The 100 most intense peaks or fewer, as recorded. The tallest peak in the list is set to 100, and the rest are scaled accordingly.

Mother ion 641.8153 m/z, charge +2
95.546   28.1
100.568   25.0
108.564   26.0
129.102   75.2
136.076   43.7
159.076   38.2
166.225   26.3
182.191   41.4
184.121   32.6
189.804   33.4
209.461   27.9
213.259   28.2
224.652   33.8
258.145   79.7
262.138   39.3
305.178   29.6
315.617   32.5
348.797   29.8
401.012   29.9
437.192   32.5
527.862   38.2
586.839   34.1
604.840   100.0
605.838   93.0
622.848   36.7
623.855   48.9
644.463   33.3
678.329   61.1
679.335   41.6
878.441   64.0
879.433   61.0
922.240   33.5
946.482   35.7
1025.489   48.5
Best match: TGVM[+15.9949]SISESLDK
Confidence in the match: high
Chemical formula: C52H91N13O22S
Calculated mass: 1281.6122 Da
Intensity explained: 31%
Backbone bonds with an ion: 5 of 11
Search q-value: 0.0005
Observed mass: 1281.616 Da
Order not fixed by the main ion series: T1-G2, S5-I6, S7-L10, D11-K12
Identified fragments: 129.102 = y1-H2O; 159.076 = b2; 258.145 = b3; 262.138 = y2; 678.329 = y6; 679.335 = y6 13C; 878.441 = y8; 1025.489 = y9

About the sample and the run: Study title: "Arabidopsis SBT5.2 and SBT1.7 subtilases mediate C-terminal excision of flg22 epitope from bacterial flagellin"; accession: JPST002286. Recorded for this sample: organism: Arabidopsis thaliana; strain: Columbia; material: native 2D gel piece of submerged culture medium; genotype: wild type; medium: B5 liquid medium with 1% sucrose; extract: in-gel Lys-C/trypsin digest. Digestion enzyme: trypsin. Setup: Q Exactive, HCD.